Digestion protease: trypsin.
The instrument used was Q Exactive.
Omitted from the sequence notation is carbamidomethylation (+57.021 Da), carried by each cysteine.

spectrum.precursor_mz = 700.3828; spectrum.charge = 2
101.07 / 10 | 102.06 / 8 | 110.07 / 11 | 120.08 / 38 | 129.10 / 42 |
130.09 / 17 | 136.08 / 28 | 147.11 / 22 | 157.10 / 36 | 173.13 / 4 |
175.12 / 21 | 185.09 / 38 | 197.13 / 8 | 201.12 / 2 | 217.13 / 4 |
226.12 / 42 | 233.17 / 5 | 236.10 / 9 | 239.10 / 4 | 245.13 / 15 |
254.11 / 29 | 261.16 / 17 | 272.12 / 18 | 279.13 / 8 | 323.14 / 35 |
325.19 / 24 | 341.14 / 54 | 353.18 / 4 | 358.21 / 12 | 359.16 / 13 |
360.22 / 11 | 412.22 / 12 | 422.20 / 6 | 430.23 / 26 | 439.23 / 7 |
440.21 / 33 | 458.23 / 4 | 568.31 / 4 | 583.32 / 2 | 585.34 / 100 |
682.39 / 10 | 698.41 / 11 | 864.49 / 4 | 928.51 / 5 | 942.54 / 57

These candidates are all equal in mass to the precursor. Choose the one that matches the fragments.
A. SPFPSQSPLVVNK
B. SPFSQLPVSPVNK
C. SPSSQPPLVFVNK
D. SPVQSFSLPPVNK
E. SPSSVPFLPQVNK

E, peptide SPSSVPFLPQVNK.

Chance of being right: 99%
Ions assigned:
585.34	y5
942.54	y8
341.14	b4-H2O
226.12	int PQ
129.10	y1-H2O
120.08	F immonium
185.09	b2
157.10	a2
440.21	b5-H2O
254.11	b3-H2O
430.23	a5
325.19	int PQV
147.11	y1
272.12	b3
130.09	y1-NH3
261.16	y2
245.13	int PF
359.16	b4
358.21	int PFL
360.22	y3
101.07	Q immonium
682.39	int PFLPQV
197.13	int VP
439.23	int PQVN
217.13	int PF-CO
458.23	b5
568.31	y5-NH3
583.32	int PFLPQ